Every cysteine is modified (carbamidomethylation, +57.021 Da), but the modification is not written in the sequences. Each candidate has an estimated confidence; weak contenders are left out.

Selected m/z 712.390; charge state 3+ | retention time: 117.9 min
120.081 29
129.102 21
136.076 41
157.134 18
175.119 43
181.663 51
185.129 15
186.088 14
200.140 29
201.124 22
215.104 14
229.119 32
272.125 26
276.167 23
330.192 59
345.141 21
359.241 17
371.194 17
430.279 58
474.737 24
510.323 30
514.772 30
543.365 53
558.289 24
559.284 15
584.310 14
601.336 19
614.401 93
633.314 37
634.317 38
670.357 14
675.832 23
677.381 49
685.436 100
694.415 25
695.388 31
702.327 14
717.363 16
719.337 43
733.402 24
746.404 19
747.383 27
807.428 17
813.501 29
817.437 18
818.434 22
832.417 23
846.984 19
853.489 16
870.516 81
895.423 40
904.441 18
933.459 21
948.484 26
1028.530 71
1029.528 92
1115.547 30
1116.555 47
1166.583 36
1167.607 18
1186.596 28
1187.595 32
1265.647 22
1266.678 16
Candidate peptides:
- AGDTVLIHSGTGGVGQAAIAIAR (confidence 99%)
Chemical formula: C91H155N29O30
Monoisotopic mass: 2134.1495 Da
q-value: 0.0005
Protein match: Phthioceranic/hydroxyphthioceranic acid synthase (pks2, P9WQE9)
Protein positions: 1565-1587
Species: Mycobacterium tuberculosis
Neutral mass: 2134.148 Da
Identified fragments:
ion	m/z
y1	175.12
b4	345.14
y3	359.24
y4	430.28
y5	543.37
y6	614.40
y7	685.44
b16-NH3^2	717.36
y16^2	733.40
b8	807.43
y8	813.50
y9-NH3	853.49
y9	870.52
b13	1166.58
b14	1265.65
Probable second peptide in the scan: LDVDGVVSYASPNALSAYHR, charge 3, m/z 712.02; its peaks: b2 229.12, y5 633.31, y7 817.44, y9 1028.53, y11 1186.60

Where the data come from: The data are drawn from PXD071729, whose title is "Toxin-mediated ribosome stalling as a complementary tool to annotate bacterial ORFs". Sample: Mycobacterium tuberculosis H37Rv. Proteins were digested with trypsin. Run on Orbitrap Eclipse.